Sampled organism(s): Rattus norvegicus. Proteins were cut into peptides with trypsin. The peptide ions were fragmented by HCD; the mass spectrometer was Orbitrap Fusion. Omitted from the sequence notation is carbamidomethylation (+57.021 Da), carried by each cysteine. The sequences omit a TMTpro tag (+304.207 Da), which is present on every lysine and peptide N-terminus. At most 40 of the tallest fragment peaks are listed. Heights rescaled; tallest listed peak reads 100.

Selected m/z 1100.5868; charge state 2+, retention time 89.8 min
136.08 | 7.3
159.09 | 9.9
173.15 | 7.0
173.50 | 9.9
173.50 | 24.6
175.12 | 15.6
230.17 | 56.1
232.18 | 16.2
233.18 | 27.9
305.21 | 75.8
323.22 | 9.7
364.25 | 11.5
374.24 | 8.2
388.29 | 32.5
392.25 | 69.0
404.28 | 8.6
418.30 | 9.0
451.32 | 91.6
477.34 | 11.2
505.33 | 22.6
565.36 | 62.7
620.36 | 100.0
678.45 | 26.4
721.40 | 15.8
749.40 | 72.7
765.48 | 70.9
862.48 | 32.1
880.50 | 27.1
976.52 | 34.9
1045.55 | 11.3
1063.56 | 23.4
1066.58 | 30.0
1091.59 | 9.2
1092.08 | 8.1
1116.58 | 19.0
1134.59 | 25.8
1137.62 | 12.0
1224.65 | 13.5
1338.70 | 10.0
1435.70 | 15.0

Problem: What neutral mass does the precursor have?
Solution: Neutral mass: 2199.159 Da; formula: (m/z − 1.00728) × 2.

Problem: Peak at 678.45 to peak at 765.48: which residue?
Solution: Here the gap is 87.03, a match for serine (S) with its residue mass of 87.03.

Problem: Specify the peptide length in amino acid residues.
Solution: Length: 14 residues.

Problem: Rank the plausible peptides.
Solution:
1. SIDELNSAWDSLNK (confidence 0.99)

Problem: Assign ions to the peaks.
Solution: 620.36 [b3], 451.32 [y1], 305.21 [whole tag], 749.40 [b4], 765.48 [y4], 392.25 [b1], 565.36 [y2], 976.52 [b6], 862.48 [b5], 1066.58 [y6], 880.50 [y5], 678.45 [y3], 1134.59 [b8], 1063.56 [b7], 505.33 [b2], 1116.58 [b8-H2O], 721.40 [a4], 1435.70 [b10], 1224.65 [y8], 1137.62 [y7], 364.25 [a1], 1045.55 [b7-H2O], 477.34 [a2], 1338.70 [y9], 159.09 [Imm-W], 1091.59 [precursor-H2O^2+], 1092.08 [precursor-NH3^2+]

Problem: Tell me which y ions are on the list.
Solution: y1, y2, y3, y4, y5, y6, y7, y8 and y9.

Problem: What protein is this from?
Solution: Dystonin (Dst, A0A8I5ZQD4), residues 6333 to 6346 (other genes whose proteins hold it: 1).

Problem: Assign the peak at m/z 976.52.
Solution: The peak at m/z 976.52 is b6: the first 6 residues (SIDELN), charge 1+.

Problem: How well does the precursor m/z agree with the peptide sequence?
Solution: The error is -3.5 ppm, given a calculated m/z of 1100.5907.